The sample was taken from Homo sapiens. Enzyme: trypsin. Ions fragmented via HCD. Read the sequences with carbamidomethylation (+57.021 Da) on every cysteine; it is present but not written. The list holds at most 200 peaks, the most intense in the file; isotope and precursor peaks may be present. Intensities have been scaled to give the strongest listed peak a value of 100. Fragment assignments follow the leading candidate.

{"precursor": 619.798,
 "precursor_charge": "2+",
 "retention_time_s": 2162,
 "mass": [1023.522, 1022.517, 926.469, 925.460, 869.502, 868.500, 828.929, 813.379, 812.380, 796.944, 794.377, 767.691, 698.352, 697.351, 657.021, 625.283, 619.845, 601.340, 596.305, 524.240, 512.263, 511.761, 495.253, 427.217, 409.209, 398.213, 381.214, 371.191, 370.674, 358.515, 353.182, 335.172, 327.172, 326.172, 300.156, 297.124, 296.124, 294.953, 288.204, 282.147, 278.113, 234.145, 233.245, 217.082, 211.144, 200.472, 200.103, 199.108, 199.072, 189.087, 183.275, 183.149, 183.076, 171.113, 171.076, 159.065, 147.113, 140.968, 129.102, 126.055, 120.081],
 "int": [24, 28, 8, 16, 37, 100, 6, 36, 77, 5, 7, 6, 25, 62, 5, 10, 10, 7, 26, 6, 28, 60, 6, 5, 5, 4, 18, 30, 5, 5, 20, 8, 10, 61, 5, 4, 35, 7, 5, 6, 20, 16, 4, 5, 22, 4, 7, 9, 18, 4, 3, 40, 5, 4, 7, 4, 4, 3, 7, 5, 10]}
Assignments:
812.380,y7
697.351,y6
326.172,int(PLD)
511.761,y9^2
183.149,int(PL-28)
813.379,y7+i
296.124,b3-18
512.263,y9^2+i
1022.517,y9
596.305,y5
698.352,y6+i
1023.522,y9+i
211.144,int(PL)
381.214,y3
199.072,b2-18
234.145,y2
925.460,y8
625.283,b6-18
327.172,int(PLD)+i
120.081,immonium F
926.469,y8+i
129.102,y1-18
794.377,y7-18
524.240,b5-18
495.253,y4
409.209,b4-18
427.217,b4
217.082,b2
189.087,a2
147.113,y1
Suggested sequence: ESPLDTTNFSK [near certain]
Modified residues: none | Calculated monoisotopic mass: 1237.5826 Da | Protein match: DNA polymerase iota (POLI, Q9UNA4) | Residues: 501-511